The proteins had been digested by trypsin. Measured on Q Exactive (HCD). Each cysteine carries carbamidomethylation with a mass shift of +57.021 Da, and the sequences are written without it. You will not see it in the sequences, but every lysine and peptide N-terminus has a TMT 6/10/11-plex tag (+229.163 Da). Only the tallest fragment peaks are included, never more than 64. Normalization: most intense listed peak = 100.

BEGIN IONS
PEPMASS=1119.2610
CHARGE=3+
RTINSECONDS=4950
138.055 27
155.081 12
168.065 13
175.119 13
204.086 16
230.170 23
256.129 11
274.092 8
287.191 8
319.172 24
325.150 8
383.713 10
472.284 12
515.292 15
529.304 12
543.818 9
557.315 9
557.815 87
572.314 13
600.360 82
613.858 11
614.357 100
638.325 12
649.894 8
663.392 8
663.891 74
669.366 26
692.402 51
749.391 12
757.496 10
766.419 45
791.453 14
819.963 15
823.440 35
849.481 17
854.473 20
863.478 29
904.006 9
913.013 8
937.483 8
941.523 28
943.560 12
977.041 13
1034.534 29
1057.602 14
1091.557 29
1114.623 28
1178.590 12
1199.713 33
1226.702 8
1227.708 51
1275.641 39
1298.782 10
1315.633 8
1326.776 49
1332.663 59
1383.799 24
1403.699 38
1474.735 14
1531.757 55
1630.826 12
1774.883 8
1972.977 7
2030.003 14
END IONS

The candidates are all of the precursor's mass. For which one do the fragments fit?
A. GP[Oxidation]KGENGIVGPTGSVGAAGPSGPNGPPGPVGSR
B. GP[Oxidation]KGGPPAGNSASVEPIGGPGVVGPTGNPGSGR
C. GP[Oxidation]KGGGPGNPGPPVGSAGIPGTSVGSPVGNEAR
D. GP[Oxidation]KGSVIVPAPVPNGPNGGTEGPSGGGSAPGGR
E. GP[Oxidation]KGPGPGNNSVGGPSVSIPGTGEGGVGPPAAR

A, GP[Oxidation]KGENGIVGPTGSVGAAGPSGPNGPPGPVGSR. Looking at matched b and y ions, we get 42 for A, 4 for B, 4 for C, 4 for D and 3 for E.

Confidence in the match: fairly high
Ion assignments: 155.081 internal-GP | 175.119 y1 | 230.170 whole tag | 256.129 internal-GPT | 287.191 b1 | 319.172 y3 | 383.713 y8^2 | 472.284 b5^2 | 515.292 y5 | 529.304 b6^2 | 557.815 b7^2 | 572.314 y6 | 614.357 b8^2 | 638.325 y14^2 | 663.891 b9^2 | 669.366 y7 | 692.402 b10^2 | 749.391 y8-17 | 757.496 b3 | 766.419 y8 | 791.453 b12^2 | 819.963 b13^2 | 823.440 y9 | 854.473 b14-18^2 | 863.478 b14^2 | 904.006 b15-18^2 | 913.013 b15^2 | 937.483 y10 | 941.523 b16^2 | 943.560 b5 | 977.041 b17^2 | 1034.534 y11 | 1057.602 b6 | 1091.557 y12 | 1114.623 b7 | 1178.590 y13 | 1199.713 a8 | 1227.708 b8 | 1275.641 y14 | 1298.782 a9 | 1315.633 y15-17 | 1326.776 b9 | 1332.663 y15 | 1383.799 b10 | 1403.699 y16 | 1474.735 y17 | 1531.757 y18 | 1630.826 y19 | 1774.883 y21 | 1972.977 y23 | 2030.003 y24